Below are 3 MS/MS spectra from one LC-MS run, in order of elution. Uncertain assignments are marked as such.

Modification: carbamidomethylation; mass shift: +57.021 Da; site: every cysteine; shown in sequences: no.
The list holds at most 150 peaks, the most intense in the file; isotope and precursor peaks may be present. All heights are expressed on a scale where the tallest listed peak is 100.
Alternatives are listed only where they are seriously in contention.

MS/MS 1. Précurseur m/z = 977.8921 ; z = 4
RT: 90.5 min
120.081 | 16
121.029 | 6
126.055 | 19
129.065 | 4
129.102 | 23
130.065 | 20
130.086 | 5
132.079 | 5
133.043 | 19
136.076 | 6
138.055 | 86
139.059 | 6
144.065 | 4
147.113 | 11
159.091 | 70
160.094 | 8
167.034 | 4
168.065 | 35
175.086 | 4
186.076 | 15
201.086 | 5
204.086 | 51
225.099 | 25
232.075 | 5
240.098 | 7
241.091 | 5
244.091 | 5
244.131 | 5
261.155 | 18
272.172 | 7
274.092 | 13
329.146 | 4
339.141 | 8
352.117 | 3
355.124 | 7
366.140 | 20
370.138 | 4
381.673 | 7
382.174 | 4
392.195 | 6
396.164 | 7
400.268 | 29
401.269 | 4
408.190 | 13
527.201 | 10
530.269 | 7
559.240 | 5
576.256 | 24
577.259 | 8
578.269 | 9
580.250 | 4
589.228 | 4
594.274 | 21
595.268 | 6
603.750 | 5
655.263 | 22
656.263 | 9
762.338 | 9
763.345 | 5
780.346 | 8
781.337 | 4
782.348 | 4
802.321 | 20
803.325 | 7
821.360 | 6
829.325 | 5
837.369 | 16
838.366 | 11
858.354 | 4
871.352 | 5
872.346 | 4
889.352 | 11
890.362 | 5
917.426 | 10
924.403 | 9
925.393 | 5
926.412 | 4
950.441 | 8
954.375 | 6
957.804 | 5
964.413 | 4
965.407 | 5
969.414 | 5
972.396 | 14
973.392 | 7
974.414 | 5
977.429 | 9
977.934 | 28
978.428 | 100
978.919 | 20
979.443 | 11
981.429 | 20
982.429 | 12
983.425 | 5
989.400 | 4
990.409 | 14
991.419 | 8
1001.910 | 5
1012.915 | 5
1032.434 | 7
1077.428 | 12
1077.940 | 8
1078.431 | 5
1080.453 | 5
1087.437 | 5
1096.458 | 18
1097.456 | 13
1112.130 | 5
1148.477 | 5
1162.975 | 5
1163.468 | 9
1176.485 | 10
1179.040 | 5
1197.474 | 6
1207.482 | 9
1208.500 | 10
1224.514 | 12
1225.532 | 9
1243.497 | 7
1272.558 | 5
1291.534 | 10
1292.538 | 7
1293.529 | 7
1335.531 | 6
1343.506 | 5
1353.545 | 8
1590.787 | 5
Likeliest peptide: SHNGMQFSTWDNDNDKFEGNCAEQDGSGWWM(+15.99)NK
Conf.: 0.75
Other contenders: SHNGMQFSTWDNDNDKFEGNCAEQDGSGWW(+15.99)MNK (0.20)
The peaks do not settle the modification site.
Marked peaks (first sequence): [(147.113, "y1"), (261.155, "y2"), (408.190, "y3"), (594.274, "y4"), (780.346, "y5"), (837.369, "y6"), (924.403, "y7"), (981.429, "y8"), (1096.458, "y9"), (1224.514, "y10"), (1353.545, "y11"), (1080.453, "y18^2"), (225.099, "b2"), (339.141, "b3"), (396.164, "b4"), (527.201, "b5"), (655.263, "b6"), (802.321, "b7"), (889.352, "b8"), (990.409, "b9"), (1176.485, "b10"), (1291.534, "b11"), (1012.915, "b17^2"), (1077.428, "b18^2"), (1162.975, "b20^2"), (129.102, "y1-18"), (130.086, "y1-17"), (244.131, "y2-17"), (530.269, "y4-64"), (576.256, "y4-18"), (917.426, "y8-64"), (964.413, "y8-17"), (1207.482, "y10-17"), (603.750, "y10-18^2"), (1335.531, "y11-18"), (1243.497, "y21-18^2"), (871.352, "b8-18"), (972.396, "b9-18"), (201.086, "int(AE)"), (232.075, "int(CA)"), (244.091, "int(QD)"), (329.146, "int(AEQ)"), (120.081, "Imm-F"), (133.043, "Imm-C(cam)"), (159.091, "Imm-W"), (160.094, "Imm-W+i"), (577.259, "y4-18+i"), (656.263, "b6+i"), (803.325, "b7+i"), (838.366, "y6+i"), (890.362, "b8+i"), (973.392, "b9-18+i"), (982.429, "y8+i"), (983.425, "y8+2i"), (991.419, "b9+i"), (1097.456, "y9+i"), (1163.468, "b20^2+i"), (1292.538, "b11+i")]

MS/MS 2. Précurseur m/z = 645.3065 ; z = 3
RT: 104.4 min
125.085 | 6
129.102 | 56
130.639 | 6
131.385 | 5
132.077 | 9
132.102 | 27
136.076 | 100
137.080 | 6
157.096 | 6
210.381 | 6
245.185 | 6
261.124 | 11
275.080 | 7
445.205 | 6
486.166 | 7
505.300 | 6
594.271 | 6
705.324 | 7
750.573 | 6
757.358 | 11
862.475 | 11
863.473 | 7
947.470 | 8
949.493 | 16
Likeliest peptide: GVNCIDYYSGGDKPYLI
Conf.: 0.90
Other contenders: none
Marked peaks: [(132.102, "y1"), (245.185, "y2"), (505.300, "y4"), (949.493, "y9"), (157.096, "b2"), (129.102, "a2"), (261.124, "int(PY)"), (275.080, "int(NC)"), (136.076, "Imm-Y"), (137.080, "Imm-Y+i")]

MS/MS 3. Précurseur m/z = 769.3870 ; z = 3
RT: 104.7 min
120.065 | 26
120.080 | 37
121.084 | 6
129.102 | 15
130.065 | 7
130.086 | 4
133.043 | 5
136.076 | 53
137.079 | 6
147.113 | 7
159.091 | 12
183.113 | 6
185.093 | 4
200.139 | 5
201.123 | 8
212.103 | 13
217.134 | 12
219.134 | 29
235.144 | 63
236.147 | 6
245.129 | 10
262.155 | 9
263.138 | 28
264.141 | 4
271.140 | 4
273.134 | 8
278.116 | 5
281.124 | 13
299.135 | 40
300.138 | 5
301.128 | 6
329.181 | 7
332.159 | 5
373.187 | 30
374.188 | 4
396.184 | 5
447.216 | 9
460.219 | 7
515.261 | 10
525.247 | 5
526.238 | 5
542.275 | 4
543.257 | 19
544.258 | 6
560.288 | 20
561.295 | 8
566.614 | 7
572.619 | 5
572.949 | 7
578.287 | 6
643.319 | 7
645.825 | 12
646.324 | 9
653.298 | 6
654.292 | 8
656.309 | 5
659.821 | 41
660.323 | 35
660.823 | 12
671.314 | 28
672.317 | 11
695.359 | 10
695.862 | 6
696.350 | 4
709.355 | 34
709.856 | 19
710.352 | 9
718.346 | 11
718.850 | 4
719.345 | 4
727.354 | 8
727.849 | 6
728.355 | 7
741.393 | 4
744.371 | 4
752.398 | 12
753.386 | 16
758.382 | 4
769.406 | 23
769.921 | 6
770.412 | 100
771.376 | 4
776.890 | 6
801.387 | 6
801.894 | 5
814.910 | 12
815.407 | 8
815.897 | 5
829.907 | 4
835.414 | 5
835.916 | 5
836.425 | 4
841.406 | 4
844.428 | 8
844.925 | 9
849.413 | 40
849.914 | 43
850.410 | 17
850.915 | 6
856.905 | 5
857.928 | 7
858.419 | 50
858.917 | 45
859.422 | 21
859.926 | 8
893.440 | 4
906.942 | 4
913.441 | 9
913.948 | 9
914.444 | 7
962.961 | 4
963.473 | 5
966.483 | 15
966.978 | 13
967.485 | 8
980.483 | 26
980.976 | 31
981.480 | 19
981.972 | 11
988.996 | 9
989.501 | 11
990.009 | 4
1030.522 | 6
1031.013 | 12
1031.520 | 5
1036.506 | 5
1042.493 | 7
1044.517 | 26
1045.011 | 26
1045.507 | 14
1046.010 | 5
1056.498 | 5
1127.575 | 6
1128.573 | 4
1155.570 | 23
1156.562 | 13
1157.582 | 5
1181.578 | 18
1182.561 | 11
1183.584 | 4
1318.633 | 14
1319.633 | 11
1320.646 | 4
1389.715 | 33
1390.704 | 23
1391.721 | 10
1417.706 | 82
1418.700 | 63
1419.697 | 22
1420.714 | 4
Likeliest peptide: YVICVRFGGEHVPNSPFQVT
Conf.: 0.99
Other contenders: none
Marked peaks: [(120.065, "y1"), (219.134, "y2"), (263.138, "b2"), (1181.578, "b10"), (1318.633, "b11"), (659.821, "b11^2"), (1417.706, "b12"), (709.355, "b12^2"), (814.910, "b14^2"), (858.419, "b15^2"), (906.942, "b16^2"), (980.483, "b17^2"), (1044.517, "b18^2"), (201.123, "y2-18"), (329.181, "y3-18"), (245.129, "b2-18"), (849.413, "b15-18^2"), (235.144, "a2"), (1389.715, "a12"), (185.093, "int(SP)"), (212.103, "int(PN)"), (281.124, "int(PNS-18)"), (299.135, "int(PNS)"), (332.159, "int(SPF)"), (373.187, "int(VIC)"), (460.219, "int(SPFQ)"), (543.257, "int(PNSPF)"), (671.314, "int(PNSPFQ)"), (120.080, "Imm-F"), (133.043, "Imm-C(cam)"), (136.076, "Imm-Y"), (121.084, "Imm-F+i"), (137.079, "Imm-Y+i"), (236.147, "a2+i"), (264.141, "b2+i"), (300.138, "int(PNS)+i"), (374.188, "int(VIC)+i"), (544.258, "int(PNSPF)+i"), (660.323, "b11^2+i"), (660.823, "b11^2+2i"), (672.317, "int(PNSPFQ)+i"), (709.856, "b12^2+i"), (710.352, "b12^2+2i"), (815.407, "b14^2+i"), (849.914, "b15-18^2+i"), (850.410, "b15-18^2+2i"), (850.915, "b15-18^2+3i"), (858.917, "b15^2+i"), (859.422, "b15^2+2i"), (859.926, "b15^2+3i"), (980.976, "b17^2+i"), (981.480, "b17^2+2i"), (1045.011, "b18^2+i"), (1045.507, "b18^2+2i"), (1046.010, "b18^2+3i"), (1319.633, "b11+i"), (1320.646, "b11+2i"), (1418.700, "b12+i"), (1419.697, "b12+2i")]

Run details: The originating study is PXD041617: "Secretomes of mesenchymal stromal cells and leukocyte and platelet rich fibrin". Source organism: Homo sapiens. The study compares the secreted proteome of human bone marrow mesenchymal stromal cells with that of leukocyte- and platelet-rich fibrin, an established growth-factor therapy, in the context of wound healing and regeneration. Conditioned media from three donors per group were analysed by label-free quantitative proteomics, with an additional pooled sample per group. Proteolytic enzyme: trypsin. The mass spectrometer used was LTQ Orbitrap Elite, with HCD as the fragmentation method.